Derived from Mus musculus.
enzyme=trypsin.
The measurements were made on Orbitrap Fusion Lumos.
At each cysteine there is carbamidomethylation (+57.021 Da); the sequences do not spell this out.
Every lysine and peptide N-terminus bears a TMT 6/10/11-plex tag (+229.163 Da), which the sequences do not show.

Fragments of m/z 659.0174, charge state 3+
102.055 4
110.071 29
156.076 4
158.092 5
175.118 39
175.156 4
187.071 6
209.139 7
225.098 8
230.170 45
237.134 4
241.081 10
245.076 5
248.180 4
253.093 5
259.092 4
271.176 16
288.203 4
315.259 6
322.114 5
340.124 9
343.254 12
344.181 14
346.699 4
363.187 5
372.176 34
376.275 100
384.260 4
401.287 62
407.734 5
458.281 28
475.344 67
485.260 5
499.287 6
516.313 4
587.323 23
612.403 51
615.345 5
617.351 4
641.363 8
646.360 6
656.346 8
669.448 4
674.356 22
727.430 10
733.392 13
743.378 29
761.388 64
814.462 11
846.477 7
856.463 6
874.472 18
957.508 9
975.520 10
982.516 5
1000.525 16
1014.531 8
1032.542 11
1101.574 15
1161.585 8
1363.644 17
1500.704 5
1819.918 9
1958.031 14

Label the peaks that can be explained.
ion	m/z
immonium E	102.055
immonium H	110.071
internal GE	187.071
internal HV-CO	209.139
internal DH-CO	225.098
whole tag	230.170
internal HV	237.134
internal DE	245.076
internal DH	253.093
a1	315.259
internal SDH-H2O	322.114
internal SDH	340.124
b1	343.254
y1	376.275
y5 2+	407.734
b2	458.281
y2	475.344
b3	587.323
y3	612.403
a4	646.360
b4-H2O	656.346
b4	674.356
y4	727.430
a5	733.392
b5-H2O	743.378
b5	761.388
y5	814.462
a6	846.477
b6-H2O	856.463
b6	874.472
b7-H2O	957.508
b7	975.520
y7-H2O	982.516
y7	1000.525
b8-H2O	1014.531
b8	1032.542
y8	1101.574
b9	1161.585
b11	1363.644
b12	1500.704

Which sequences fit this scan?
- IDESSLTGESDHVK (0.99)

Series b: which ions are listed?
b1, b2, b3, b4, b5, b6, b7, b8, b9, b11 and b12.

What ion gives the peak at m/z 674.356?
That's b4 at m/z 674.356, in other words the first 4 residues (IDES), charge 1+.

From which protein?
Plasma membrane calcium-transporting ATPase 4 (Atp2b4, Q6Q477), residues 234 to 247 (not unique: other genes encoding it, 1).

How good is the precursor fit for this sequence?
Using the theoretical m/z of 659.0177, one obtains an error of -0.4 ppm.